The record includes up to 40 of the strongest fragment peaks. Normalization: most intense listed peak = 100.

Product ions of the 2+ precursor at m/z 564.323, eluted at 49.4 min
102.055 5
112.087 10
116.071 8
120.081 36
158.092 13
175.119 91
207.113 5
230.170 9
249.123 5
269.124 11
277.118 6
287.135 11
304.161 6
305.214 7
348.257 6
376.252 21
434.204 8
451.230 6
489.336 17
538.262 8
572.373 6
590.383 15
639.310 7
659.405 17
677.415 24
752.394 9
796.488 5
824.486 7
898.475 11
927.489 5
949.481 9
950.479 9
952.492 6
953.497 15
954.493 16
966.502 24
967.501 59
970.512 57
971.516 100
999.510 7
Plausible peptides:
1. [TMTpro]-ALTSFER (0.99)
Mods: a TMTpro tag on the N-terminus
Explained intensity: 50%
From protein: Trifunctional enzyme subunit alpha, mitochondrial (HADHA, P40939)
Measured neutral mass: 1126.631 Da
Order not shown by the fragments: none
Annotated peaks: {"immonium E": 102.055, "immonium R-NH3": 112.087, "immonium F": 120.081, "y1-NH3": 158.092, "y1": 175.119, "internal FE-CO": 249.123, "internal FE": 277.118, "y2-NH3": 287.135, "y2": 304.161, "intact tag": 305.214, "a1": 348.257, "b1": 376.252, "y3-NH3": 434.204, "y3": 451.230, "b2": 489.336, "y4": 538.262, "b3-H2O": 572.373, "b3": 590.383, "y5": 639.310, "b4-H2O": 659.405, "b4": 677.415, "y6": 752.394, "a5": 796.488, "b5": 824.486}

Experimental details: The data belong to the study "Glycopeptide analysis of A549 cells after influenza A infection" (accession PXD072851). Conditions of this sample: organism: Homo sapiens; influenza A virus; strain: A549; material: cells; fraction: F14. Digestion of the proteins employed trypsin. The data were collected using HCD fragmentation.